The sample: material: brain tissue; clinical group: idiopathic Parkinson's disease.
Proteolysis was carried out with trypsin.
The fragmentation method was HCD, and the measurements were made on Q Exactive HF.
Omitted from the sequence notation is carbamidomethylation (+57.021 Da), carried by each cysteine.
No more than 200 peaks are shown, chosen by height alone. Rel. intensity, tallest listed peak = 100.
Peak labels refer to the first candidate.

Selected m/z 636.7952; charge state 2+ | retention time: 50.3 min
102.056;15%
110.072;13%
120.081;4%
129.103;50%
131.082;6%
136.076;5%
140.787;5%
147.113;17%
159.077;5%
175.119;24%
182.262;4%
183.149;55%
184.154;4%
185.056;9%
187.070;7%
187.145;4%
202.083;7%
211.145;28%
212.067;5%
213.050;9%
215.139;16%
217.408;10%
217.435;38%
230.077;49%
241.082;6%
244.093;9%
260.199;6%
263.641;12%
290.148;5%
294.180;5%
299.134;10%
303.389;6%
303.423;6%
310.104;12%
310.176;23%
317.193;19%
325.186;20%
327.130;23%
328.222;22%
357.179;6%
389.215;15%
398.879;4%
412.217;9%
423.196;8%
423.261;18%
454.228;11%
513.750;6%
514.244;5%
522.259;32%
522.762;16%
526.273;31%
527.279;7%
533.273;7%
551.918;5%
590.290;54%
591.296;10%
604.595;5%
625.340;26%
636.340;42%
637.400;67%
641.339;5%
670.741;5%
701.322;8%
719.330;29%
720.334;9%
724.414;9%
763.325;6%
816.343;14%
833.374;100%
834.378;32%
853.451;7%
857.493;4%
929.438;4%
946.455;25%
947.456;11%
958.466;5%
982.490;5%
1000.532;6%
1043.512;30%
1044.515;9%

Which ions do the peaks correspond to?
102.056 immonium E | 131.082 internal-GT-CO | 159.077 internal-GT | 175.119 y1 | 183.149 internal-PL-CO | 184.154 internal-PL-CO 13C | 187.070 internal-EG | 202.083 a2 | 211.145 internal-PL | 212.067 b2-H2O | 213.050 b2-NH3 | 230.077 b2 | 244.093 internal-NE | 299.134 a3 | 310.104 b3-NH3 | 317.193 y3 | 325.186 internal-NPL | 327.130 b3 | 357.179 internal-LNE | 454.228 internal-PLNE | 513.750 y10-NH3++ | 522.259 y10++ | 522.762 y10++ 13C | 533.273 y5 | 590.290 y6 | 591.296 y6 13C | 701.322 y7-H2O | 719.330 y7 | 720.334 y7 13C | 816.343 y8-NH3 | 833.374 y8 | 834.378 y8 13C | 929.438 y9-NH3 | 946.455 y9 | 947.456 y9 13C | 1043.512 y10 | 1044.515 y10 13C

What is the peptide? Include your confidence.
1. DNPLNEGTDAAR (prob. 0.99)

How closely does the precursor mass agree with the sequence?
The error is +1.3 ppm, given a calculated m/z of 636.7944.

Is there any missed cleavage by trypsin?
The peptide contains none.